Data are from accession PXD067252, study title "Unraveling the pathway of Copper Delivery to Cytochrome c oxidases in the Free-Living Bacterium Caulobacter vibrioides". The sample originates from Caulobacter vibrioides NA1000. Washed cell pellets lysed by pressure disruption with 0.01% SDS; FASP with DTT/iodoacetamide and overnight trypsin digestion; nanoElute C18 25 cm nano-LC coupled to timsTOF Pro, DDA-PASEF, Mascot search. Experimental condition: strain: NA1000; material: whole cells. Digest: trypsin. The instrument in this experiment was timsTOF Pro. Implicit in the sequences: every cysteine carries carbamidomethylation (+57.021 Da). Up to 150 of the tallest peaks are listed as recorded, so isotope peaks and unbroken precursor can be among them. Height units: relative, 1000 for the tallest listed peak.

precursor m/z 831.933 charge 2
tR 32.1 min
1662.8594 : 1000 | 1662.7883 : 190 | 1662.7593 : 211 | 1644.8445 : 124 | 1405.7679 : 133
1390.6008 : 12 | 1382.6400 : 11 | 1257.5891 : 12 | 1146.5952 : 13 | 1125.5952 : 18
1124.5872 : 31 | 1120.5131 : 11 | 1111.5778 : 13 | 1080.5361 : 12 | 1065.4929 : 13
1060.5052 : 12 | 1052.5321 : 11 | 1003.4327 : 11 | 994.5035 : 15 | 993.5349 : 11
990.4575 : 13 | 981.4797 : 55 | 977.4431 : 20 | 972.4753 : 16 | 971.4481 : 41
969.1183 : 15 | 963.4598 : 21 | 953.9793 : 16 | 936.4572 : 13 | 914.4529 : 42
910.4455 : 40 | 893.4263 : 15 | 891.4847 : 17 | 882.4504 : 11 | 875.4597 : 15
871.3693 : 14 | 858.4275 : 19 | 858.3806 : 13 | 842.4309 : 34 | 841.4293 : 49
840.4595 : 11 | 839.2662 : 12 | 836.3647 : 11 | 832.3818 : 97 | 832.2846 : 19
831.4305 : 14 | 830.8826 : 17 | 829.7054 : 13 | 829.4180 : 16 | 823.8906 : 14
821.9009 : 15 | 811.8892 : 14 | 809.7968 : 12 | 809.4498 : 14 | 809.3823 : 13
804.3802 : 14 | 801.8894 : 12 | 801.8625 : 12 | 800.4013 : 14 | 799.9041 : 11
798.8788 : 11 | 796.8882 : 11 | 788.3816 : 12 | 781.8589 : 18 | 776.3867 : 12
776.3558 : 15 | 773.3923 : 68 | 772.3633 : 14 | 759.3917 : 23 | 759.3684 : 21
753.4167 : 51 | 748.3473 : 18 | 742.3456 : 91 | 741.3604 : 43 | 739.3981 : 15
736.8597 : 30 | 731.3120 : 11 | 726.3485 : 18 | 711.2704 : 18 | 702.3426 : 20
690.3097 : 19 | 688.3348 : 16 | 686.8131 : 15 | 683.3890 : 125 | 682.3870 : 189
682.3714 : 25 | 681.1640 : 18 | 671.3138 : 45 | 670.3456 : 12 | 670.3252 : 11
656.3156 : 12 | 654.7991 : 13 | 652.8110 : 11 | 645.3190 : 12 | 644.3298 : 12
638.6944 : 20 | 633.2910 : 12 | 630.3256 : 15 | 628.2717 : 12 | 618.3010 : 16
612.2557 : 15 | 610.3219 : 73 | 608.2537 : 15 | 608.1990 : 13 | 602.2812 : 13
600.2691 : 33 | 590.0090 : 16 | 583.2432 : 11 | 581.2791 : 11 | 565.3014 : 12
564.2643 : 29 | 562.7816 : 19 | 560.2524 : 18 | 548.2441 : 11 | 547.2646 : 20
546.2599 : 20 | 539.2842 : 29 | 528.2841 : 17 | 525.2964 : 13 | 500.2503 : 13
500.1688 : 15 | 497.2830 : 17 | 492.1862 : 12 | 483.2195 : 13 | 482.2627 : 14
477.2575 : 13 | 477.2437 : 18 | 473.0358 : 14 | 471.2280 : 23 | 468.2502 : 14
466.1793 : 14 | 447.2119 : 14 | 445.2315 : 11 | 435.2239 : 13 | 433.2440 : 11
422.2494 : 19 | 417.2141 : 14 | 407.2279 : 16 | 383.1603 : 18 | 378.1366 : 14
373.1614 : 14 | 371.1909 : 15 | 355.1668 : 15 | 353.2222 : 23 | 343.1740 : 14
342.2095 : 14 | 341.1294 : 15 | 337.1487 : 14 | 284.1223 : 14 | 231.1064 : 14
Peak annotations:
b_4-H2O	337.15
b_4	355.17
b_5	468.25
b_6	539.28
b_7	610.32
y_6	682.39
y_6 isotope	683.39
y_7	753.42
b_8	773.39
a_9	882.45
b_9	910.45
b_10-H2O	963.46
b_10	981.48
b_11-H2O	1060.51
y_10	1124.59
y_10 isotope	1125.60
y_13	1405.77
p	1662.86
Possible peptides:
- EGAPLAAYHAPPLEAR (0.99)
Mods: none
Calculated mass: 1661.8526 Da
Intensity explained: 41%
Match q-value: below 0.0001
Protein match: Carboxymethylenebutenolidase (CCNA_00510, A0A0H3C5K6)
Residues: 11-26
Observed mass: 1661.851 Da